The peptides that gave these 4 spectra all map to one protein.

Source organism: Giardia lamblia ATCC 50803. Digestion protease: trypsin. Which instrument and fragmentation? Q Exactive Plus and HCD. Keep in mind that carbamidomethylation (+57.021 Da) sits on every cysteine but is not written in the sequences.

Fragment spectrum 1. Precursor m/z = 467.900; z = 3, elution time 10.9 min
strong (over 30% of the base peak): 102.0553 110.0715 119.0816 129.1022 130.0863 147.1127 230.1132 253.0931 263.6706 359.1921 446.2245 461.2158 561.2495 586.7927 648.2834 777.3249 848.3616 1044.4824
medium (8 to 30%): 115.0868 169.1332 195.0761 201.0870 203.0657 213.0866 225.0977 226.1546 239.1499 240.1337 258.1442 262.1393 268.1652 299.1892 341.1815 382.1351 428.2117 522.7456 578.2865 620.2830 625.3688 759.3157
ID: TQKPVAESDSPDK
Certainty: 99%
What each peak is: y1-H2O at 129.1022; y6 at 648.2834; y3 at 359.1921; y4 at 446.2245; b2 at 230.1132; immonium E at 102.0553; y1 at 147.1127; y7 at 777.3249; y1-NH3 at 130.0863; y5 at 561.2495; y10 at 1044.4824; y8 at 848.3616; y11^2 at 586.7927; y7-H2O at 759.3157; b2-NH3 at 213.0866; b3-NH3 at 341.1815; y10^2 at 522.7456; b6 at 625.3688; y2 at 262.1393; y4-H2O at 428.2117; int AE at 201.0870; int KP at 226.1546; int SD at 203.0657; int PVA at 268.1652

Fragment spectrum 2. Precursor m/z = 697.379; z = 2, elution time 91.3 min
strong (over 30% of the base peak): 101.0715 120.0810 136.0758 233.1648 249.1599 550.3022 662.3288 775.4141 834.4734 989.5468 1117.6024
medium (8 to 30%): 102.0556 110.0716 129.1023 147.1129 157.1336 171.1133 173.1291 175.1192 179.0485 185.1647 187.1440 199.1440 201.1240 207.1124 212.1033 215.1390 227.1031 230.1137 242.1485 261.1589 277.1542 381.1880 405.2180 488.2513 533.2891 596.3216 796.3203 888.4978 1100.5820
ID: YIQTILEQVMR
Certainty: 99%
What each peak is: immonium Y at 136.0758; a2 at 249.1599; y6 at 775.4141; y9 at 1117.6024; immonium Q at 101.0715; y5 at 662.3288; y9-H2O^2 at 550.3022; int TI-CO at 187.1440; y7 at 888.4978; y1 at 175.1192; int QT-H2O at 212.1033; b2 at 277.1542; int TI at 215.1390; b4-H2O at 488.2513; y4 at 533.2891; immonium E at 102.0556; y9-NH3 at 1100.5820; int IQ at 242.1485; int QT at 230.1137; b3 at 405.2180

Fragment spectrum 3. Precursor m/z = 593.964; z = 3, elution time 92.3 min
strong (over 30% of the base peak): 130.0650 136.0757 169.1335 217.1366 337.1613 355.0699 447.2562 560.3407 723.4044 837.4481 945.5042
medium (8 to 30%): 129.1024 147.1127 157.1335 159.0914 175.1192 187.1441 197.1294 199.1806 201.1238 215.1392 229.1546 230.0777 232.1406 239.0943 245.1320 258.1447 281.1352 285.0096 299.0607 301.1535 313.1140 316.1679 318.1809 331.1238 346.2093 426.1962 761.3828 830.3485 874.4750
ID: NDTIQEEINYLTAQK
Certainty: 99%
What each peak is: immonium Y at 136.0757; y4 at 447.2562; y7 at 837.4481; y5 at 560.3407; y6 at 723.4044; b3-H2O at 313.1140; y1-H2O at 129.1024; b2 at 230.0777; int TAQ at 301.1535; y3 at 346.2093; b4-H2O at 426.1962; y1 at 147.1127; b3 at 331.1238; b7 at 830.3485; y2-NH3 at 258.1447

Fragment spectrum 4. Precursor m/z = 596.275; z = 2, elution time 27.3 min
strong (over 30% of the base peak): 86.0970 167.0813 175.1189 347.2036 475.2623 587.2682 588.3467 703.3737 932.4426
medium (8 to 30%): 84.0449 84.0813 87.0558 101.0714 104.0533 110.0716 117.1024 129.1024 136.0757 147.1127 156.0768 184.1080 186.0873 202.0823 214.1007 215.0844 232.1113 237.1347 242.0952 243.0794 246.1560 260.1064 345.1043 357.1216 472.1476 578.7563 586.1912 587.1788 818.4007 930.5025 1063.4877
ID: QMNDDIQTAR
Certainty: 99%
What each peak is: p-H2O^2 at 587.2682; y8 at 932.4426; immonium L/I at 86.0970; y4 at 475.2623; y5 at 588.3467; y3 at 347.2036; y1 at 175.1189; y6 at 703.3737; y7 at 818.4007; a1 at 101.0714; a2 at 232.1113; immonium Q-NH3 at 84.0449; y2 at 246.1560; b2-NH3 at 243.0794; b2-H2O at 242.0952; b2 at 260.1064; b3-NH3 at 357.1216; immonium N at 87.0558; b5-NH3 at 587.1788; immonium M at 104.0533; b4-NH3 at 472.1476; int NDD at 345.1043; b5-H2O at 586.1912; y9 at 1063.4877

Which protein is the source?
non-specific serine/threonine protein kinase (GL50803_00112076, A8BPA7, Giardia intestinalis).